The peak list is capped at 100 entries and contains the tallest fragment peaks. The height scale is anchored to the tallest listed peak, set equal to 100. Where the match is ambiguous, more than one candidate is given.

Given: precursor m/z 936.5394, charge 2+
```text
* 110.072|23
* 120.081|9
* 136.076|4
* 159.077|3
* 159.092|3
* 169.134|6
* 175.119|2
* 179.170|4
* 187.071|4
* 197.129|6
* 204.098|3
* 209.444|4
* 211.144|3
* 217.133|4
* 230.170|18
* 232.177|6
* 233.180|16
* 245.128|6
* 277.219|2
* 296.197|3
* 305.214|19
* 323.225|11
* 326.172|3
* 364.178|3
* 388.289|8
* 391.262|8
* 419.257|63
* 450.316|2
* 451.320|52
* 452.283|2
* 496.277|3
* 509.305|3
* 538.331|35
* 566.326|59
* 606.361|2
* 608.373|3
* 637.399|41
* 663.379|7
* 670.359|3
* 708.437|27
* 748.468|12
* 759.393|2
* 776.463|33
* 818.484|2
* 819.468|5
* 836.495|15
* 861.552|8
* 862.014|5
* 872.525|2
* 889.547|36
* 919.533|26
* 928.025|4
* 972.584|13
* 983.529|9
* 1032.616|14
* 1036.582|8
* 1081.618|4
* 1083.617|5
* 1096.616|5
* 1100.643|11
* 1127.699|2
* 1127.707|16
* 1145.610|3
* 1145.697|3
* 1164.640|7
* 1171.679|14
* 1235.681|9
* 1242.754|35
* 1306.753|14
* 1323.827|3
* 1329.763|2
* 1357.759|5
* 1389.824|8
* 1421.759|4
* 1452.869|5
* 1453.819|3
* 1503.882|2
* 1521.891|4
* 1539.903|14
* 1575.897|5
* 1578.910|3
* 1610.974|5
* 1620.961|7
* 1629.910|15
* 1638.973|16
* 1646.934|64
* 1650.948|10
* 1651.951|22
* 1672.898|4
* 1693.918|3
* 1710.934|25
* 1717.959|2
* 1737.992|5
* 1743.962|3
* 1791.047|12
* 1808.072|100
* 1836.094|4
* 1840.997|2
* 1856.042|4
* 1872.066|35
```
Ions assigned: 451.32 y1 +K[+304.2071] | 637.40 y2 +W | 708.44 y3 +A | 836.50 y4 +Q | 983.53 y5 +M[+15.9949] | 1096.62 y6 +L | 1306.75 y8 +PL | 1453.82 y9 +F | 419.26 b1 +[+304.2071]-N | 566.33 b2 +F | 663.38 b3 +P | 776.46 b4 +L | 889.55 b5 +L | 1036.58 b6 +M[+15.9949] | 1164.64 b7 +Q | 1235.68 b8 +A | 1421.76 b9 +W | 818.48 y4-H2O | 819.47 y4-NH3 | 919.53 y5-CH4SO | 1032.62 y6-CH4SO | 1145.70 y7-CH4SO | 1242.75 y8-CH4SO | 1389.82 y9-CH4SO | 872.53 b5-NH3 | 972.58 b6-CH4SO | 1100.64 b7-CH4SO | 1171.68 b8-CH4SO | 1357.76 b9-CH4SO | 391.26 a1 | 538.33 a2 | 748.47 a4 | 861.55 a5 | 928.03 parent-NH3++ | 1872.07 parent | 670.36 int PLLM[+15.9949]QA | 120.08 F immonium | 159.09 W immonium | 305.21 tag ion
Sequence: [+304.2071]-NFPLLM[+15.9949]QAWK[+304.2071] - 99%
Chemical formula: C76[13C]14H140N16[15N]4O20S
Calculated monoisotopic mass: 1871.0625 Da
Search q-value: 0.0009
Species: Python bivittatus
Peptide ends: one end was not made by the enzyme
Order not shown by the fragments: none

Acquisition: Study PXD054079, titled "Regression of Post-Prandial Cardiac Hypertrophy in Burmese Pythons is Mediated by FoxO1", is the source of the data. In terms of species, the sample is from Python bivittatus. The study asks how post-prandial cardiac hypertrophy in Burmese pythons regresses during fasting after a meal. Python ventricular tissue from several feeding timepoints (2 pythons per timepoint, 2 preparations per ventricle) was profiled by TMT-based proteomics alongside transcriptomics, and FoxO1 function was tested in cultured cardiomyocytes treated with post-fed python plasma. Experimental condition: material: heart ventricle tissue; mixed: pooled feeding timepoints (TMT multiplex). The proteins underwent trypsin digestion. Instrument of acquisition: Q Exactive HF-X. Where isotope peaks gave a fragment's charge, it was converted to its singly charged m/z.